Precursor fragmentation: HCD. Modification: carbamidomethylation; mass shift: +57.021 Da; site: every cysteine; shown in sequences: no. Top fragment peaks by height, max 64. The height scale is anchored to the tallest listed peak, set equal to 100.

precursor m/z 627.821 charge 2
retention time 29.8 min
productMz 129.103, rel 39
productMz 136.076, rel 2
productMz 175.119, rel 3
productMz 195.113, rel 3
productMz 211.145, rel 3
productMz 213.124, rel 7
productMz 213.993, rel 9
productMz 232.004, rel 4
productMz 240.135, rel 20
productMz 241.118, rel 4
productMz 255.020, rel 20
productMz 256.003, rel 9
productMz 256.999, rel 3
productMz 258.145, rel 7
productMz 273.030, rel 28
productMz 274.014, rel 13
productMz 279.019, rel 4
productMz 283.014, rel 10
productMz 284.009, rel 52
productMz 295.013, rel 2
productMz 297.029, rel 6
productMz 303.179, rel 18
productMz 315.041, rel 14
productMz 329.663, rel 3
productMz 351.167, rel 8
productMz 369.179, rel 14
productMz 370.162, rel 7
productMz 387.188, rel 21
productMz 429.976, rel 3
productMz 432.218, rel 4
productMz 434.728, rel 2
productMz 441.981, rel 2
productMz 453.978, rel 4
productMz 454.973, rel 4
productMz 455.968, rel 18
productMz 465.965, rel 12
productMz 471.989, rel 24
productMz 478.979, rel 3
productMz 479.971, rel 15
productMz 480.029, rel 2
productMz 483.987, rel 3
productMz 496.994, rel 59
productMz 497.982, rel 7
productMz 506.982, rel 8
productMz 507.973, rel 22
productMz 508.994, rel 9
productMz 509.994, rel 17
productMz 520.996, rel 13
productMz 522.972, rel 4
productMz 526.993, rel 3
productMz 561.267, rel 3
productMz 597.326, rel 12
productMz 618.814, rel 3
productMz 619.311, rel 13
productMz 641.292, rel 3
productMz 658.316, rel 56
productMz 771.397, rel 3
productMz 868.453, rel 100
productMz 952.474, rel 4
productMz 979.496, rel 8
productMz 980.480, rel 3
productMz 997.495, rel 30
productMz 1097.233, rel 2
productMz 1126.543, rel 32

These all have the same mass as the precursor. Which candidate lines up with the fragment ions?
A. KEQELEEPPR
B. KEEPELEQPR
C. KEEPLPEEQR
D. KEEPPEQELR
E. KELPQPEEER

Option C, KEEPLPEEQR. Looking at matched b and y ions, we get 4 for A, 8 for B, 15 for C, 8 for D and 4 for E.

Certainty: confident
Peaks accounted for:
175.119  y1
211.145  PL internal
240.135  b2-H2O
241.118  b2-NH3
258.145  b2
303.179  y2
329.663  y5++
369.179  b3-H2O
370.162  b3-NH3
387.188  b3
432.218  y3
434.728  y7++
561.267  y4
597.326  b5
618.814  p-H2O++
619.311  p-NH3++
641.292  y5-NH3
658.316  y5
771.397  y6
868.453  y7
952.474  b8
979.496  y8-H2O
980.480  y8-NH3
997.495  y8
1126.543  y9